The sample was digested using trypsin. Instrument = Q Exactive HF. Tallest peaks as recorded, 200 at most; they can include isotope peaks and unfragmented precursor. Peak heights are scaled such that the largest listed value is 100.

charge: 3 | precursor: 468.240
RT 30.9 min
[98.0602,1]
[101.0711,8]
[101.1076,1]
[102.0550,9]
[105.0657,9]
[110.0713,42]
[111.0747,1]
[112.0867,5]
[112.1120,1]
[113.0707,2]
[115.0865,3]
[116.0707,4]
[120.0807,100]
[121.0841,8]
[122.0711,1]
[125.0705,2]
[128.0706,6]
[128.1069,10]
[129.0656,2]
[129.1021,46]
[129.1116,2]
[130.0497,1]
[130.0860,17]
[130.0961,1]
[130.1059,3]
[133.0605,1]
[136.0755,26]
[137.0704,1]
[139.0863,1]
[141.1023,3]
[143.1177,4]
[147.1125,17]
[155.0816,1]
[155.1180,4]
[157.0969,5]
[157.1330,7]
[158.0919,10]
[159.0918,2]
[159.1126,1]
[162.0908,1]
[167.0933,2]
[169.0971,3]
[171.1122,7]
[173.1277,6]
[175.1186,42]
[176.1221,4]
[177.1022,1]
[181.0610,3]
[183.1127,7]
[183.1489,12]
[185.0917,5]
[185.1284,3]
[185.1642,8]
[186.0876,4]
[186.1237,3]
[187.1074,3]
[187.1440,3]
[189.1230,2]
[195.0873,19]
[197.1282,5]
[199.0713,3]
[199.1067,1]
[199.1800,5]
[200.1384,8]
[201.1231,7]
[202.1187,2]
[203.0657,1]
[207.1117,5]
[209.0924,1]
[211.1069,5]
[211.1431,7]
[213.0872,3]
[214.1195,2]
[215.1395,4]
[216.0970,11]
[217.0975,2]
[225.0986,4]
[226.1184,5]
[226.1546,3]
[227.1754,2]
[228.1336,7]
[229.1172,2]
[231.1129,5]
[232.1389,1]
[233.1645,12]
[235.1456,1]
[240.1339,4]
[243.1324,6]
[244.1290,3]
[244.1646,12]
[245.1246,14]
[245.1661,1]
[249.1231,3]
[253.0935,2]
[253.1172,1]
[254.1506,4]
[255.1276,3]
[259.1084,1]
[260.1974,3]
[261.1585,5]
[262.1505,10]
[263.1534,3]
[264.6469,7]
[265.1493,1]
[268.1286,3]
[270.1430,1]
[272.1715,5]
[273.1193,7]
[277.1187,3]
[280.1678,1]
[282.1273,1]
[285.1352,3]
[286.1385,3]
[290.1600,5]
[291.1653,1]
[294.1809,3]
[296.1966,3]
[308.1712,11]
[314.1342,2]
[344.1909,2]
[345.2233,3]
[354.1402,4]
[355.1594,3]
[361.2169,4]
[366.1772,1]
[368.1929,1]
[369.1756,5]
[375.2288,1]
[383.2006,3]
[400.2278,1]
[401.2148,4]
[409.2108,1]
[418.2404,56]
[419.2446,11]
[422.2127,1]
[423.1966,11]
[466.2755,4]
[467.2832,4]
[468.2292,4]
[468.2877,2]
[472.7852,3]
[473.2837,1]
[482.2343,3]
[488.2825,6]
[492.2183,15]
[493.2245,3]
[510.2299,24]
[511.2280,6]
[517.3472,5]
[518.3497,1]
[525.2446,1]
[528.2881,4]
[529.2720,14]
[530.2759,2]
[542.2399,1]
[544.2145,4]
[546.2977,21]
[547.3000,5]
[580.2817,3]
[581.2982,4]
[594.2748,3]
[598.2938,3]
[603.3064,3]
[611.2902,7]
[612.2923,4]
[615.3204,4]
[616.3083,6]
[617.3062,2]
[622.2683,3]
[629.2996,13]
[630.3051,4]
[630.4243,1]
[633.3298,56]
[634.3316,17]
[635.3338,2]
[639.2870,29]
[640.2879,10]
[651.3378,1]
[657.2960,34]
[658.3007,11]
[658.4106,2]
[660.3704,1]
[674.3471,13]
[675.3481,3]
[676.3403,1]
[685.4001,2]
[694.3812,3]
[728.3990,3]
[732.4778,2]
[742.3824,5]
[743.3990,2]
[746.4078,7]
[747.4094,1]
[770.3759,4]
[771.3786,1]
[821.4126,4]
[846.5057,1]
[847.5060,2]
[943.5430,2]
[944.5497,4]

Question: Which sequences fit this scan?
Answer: HGIDSFLSQGVSR
Assignment confidence: confident, 99%

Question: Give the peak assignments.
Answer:
120.08	F immonium
633.33	y6
418.24	y4
129.10	int GV-CO
175.12	y1
110.07	H immonium
657.30	b6
639.29	b6-H2O
510.23	b5
546.30	y5
195.09	b2
634.33	y6 iso1
492.22	b5-H2O
245.12	y2-NH3
529.27	y5-NH3
629.30	a6
233.16	int FL-CO
216.10	int SQ
658.30	b6 iso1
423.20	b4
308.17	b3
419.24	y4 iso1
158.09	y1-NH3
262.15	y2
640.29	b6-H2O iso1
121.08	F immonium iso1
101.07	Q immonium
746.41	y7
201.12	int LS
273.12	int SQG
264.65	y5-H2O^2+
183.11	int LS-H2O
171.11	int GI
173.13	int LS-CO
616.31	y6-NH3
290.16	b3-H2O
226.12	int GVS-H2O
112.09	R-NH3 immonium
157.10	int GV
742.38	a7
261.16	int FL
547.30	y5 iso1
615.32	y6-H2O
528.29	y5-H2O
176.12	y1 iso1
361.22	y3
186.09	int QG
770.38	b7
630.31	a6 iso1
401.21	y4-NH3
143.12	int GI-CO
482.23	a5
187.11	int VS
169.10	int VS-H2O
493.22	b5-H2O iso1
286.14	int GID
263.15	y2 iso1
244.13	int GVS
728.40	y7-H2O
229.12	int ID
530.28	y5-NH3 iso1
129.11	R immonium
635.33	y6 iso2
344.19	y3-NH3
167.09	a2
617.31	y6-NH3 iso1
111.07	H immonium iso1
747.41	y7 iso1
400.23	y4-H2O
771.38	b7 iso1
203.07	int DS
291.17	b3-H2O iso1
265.15	y5-H2O^2+ iso1
159.11	int VS-CO